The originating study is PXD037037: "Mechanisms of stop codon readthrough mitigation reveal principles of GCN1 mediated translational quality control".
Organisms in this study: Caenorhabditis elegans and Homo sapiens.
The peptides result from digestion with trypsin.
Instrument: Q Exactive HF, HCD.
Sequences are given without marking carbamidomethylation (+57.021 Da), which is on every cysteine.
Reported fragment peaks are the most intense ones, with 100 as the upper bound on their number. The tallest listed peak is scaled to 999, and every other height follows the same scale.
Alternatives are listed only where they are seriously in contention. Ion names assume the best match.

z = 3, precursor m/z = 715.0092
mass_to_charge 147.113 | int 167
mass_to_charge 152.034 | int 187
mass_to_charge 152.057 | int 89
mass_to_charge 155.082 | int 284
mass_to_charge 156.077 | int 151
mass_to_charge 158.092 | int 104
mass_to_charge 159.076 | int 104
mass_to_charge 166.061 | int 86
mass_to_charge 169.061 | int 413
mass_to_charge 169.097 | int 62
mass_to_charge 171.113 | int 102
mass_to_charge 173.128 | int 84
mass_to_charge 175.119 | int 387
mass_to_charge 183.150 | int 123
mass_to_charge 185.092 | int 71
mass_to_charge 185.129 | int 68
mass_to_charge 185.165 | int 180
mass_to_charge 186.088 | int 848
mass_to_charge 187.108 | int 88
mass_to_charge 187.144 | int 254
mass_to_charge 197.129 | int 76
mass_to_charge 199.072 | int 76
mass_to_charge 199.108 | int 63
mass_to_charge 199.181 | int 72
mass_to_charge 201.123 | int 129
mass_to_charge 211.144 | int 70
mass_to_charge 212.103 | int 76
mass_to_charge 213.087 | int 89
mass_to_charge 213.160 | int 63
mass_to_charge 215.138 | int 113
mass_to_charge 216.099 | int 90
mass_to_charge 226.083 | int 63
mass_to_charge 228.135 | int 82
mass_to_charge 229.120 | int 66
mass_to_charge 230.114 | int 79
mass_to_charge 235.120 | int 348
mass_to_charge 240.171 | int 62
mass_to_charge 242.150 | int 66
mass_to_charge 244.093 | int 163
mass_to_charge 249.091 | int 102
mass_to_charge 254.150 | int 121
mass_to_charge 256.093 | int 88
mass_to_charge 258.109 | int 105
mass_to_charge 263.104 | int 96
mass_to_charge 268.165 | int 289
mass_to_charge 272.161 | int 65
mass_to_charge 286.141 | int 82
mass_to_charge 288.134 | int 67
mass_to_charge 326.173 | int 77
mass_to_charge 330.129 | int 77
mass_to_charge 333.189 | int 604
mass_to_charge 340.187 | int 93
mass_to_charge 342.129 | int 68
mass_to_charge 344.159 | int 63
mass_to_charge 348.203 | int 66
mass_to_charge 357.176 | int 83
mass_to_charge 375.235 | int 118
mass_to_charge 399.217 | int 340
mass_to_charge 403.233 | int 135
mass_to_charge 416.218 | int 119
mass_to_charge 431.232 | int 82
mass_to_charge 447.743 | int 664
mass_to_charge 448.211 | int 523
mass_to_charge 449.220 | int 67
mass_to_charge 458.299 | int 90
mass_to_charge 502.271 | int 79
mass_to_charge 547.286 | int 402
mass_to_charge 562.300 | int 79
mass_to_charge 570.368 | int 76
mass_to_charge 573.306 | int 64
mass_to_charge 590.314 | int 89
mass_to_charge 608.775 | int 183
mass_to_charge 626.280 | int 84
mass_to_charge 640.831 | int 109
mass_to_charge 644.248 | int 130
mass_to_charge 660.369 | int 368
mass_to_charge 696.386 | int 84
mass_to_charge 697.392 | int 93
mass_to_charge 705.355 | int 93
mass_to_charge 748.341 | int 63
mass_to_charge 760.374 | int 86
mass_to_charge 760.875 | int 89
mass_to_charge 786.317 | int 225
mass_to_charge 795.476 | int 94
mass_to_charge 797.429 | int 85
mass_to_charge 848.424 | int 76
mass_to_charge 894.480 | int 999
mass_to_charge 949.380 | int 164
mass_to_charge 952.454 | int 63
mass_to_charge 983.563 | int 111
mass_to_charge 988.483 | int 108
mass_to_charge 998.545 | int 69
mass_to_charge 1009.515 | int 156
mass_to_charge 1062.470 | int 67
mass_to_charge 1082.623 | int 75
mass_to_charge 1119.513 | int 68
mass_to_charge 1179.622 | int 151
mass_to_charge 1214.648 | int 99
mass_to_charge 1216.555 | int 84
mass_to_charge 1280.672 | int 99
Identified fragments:
- 175.119: y(1) +R
- 333.189: y(3) +GT
- 448.211: y(4) +N[Deamidated]
- 547.286: y(5) +V
- 660.369: y(6) +L
- 797.429: y(7) +H
- 399.217: y(7)^2+
- 894.480: y(8) +P
- 447.743: y(8)^2+
- 1009.515: y(9) +D
- 1179.622: y(11) +GL
- 590.314: y(11)^2+
- 1280.672: y(12) +T
- 640.831: y(12)^2+
- 705.355: y(13)^2+ +E
- 848.424: y(16)^2+ +GTQ
- 186.088: b(2) +GQ
- 216.099: y(4)-NH3^2+
- 760.374: y(14)-H2O^2+
- 760.875: y(14)-NH3^2+
- 169.061: b(2)-NH3
- 158.092: a(2)
- 159.076: internal GT
- 171.113: internal GL
- 185.092: internal DP-CO
- 185.165: internal LV-CO
- 201.123: internal LD-CO
- 212.103: internal TQ-H2O
- 213.087: internal DP
- 213.160: internal LV
- 229.120: internal LD
- 230.114: internal TQ
- 235.120: internal PH
- 254.150: internal TGL-H2O
- 258.109: internal QE
- 263.104: internal FD
- 272.161: internal TGL
- 286.141: internal GLD
- 326.173: internal LDP
- 348.203: internal PHL
- 562.300: internal PHLVN[Deamidated]
Peptide candidates: {"GQFDGTQETGLDPHLVN[Deamidated]GTR": "secure, 99%"}
Modified residues: deamidation on N17
Molecular formula: C90H139N27O34
Share of listed intensity explained: 59%
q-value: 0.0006
Protein's organism: Caenorhabditis elegans
Observed mass: 2142.006 Da